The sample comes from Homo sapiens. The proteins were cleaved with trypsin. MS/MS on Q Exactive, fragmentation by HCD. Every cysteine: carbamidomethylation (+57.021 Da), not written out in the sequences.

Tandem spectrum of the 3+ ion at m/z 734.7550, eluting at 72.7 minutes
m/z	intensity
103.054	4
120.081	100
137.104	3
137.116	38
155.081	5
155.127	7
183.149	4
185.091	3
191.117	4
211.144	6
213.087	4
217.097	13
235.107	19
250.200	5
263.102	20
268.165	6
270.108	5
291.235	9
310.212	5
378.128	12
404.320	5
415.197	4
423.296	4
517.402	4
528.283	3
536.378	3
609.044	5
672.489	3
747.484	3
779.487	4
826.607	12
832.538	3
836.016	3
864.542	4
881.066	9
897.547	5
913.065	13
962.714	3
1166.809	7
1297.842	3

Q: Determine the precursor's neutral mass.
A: 2201.243 Da, where the mass equals 3 times (m/z − 1.00728).

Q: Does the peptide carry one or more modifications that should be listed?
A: Yes. Present: oxidation on M7, a heavy SILAC label on K12, a heavy SILAC label on K18 and a heavy SILAC label on K19.

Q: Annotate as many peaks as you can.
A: 120.08 [immonium F], 137.12 [y1-H2O], 155.08 [int. PG], 155.13 [y1], 183.15 [int. PL-CO], 185.09 [int. DP-CO], 211.14 [int. PL], 213.09 [int. DP], 235.11 [a2], 250.20 [int. LK[Label:13C(6)15N(2)]], 263.10 [b2], 268.17 [int. PGL], 270.11 [int. DPG], 291.24 [y2], 310.21 [int. PLV], 378.13 [b3], 404.32 [y3], 415.20 [int. PGLM[Oxidation]], 423.30 [int. PLVL], 517.40 [y4], 528.28 [int. PGLM[Oxidation]L], 536.38 [int. PLVLL], 609.04 [y16³⁺], 672.49 [int. PLVLLK[Label:13C(6)15N(2)]], 747.48 [y13-CH4SO²⁺], 779.49 [y13²⁺], 826.61 [y7], 832.54 [y15-CH4SO²⁺], 864.54 [y15²⁺], 881.07 [y16-CH4SO²⁺], 913.07 [y16²⁺], 962.71 [y8], 1166.81 [y10], 1297.84 [y11]

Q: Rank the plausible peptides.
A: FDDPGLM[Oxidation]LMGFK[Label:13C(6)15N(2)]PLVLLK[Label:13C(6)15N(2)]K[Label:13C(6)15N(2)] 90% or FDDPGLMLM[Oxidation]GFK[Label:13C(6)15N(2)]PLVLLK[Label:13C(6)15N(2)]K[Label:13C(6)15N(2)] 5%